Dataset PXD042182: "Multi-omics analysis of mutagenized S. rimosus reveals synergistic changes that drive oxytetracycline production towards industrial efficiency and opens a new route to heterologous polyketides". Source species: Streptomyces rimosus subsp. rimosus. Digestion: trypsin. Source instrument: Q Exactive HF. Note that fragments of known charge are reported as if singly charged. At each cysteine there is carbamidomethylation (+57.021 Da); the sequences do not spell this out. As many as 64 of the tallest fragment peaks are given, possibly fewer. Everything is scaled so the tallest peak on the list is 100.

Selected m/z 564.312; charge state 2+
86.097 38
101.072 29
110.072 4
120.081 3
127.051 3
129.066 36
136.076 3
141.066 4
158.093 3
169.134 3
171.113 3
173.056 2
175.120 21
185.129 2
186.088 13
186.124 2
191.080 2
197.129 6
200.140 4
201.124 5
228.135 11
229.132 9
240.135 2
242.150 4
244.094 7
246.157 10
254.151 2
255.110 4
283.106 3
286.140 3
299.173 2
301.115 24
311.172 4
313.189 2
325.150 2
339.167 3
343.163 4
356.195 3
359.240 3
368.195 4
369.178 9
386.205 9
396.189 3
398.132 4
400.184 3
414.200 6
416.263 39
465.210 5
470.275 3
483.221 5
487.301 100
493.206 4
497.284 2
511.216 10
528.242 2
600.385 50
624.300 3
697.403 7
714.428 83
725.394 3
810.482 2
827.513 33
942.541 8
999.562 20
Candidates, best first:
* GAGDLNIAGIAR: near certain
Chemical formula: C47H82N16O16 | Monoisotopic mass: 1126.6095 Da | Share of listed intensity explained: 88% | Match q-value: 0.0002 | From protein: Dihydrolipoamide acetyltransferase component of pyruvate dehydrogenase complex (dlaT, A0ABY3Z7Y8) | Position in protein: 484-495 | Species: Streptomyces rimosus
Assigned peaks: y5 = 487.30, y7 = 714.43, y6 = 600.39, y4 = 416.26, L/I immonium = 86.10, b2 = 129.07, y8 = 827.51, a2 = 101.07, b4 = 301.12, y1 = 175.12, y10 = 999.56, b3 = 186.09, int. LN = 228.14, y2 = 246.16, b6-NH3 = 511.22, a5 = 386.21, y2-NH3 = 229.13, y9 = 942.54, int. AGD = 244.09, y7-NH3 = 697.40, b5 = 414.20, int. IAG = 242.15, int. DLN = 343.16, int. LN-CO = 200.14, b4-H2O = 283.11, int. GDLN = 400.18, y5-NH3 = 470.28, int. GDL = 286.14, b7-NH3 = 624.30, int. GI = 171.11, a3 = 158.09, int. NIAG = 356.20, b5-H2O = 396.19, y3 = 359.24, int. GD = 173.06, int. AGIA = 313.19, y8-NH3 = 810.48, int. IA = 185.13, int. NIA = 299.17, b6 = 528.24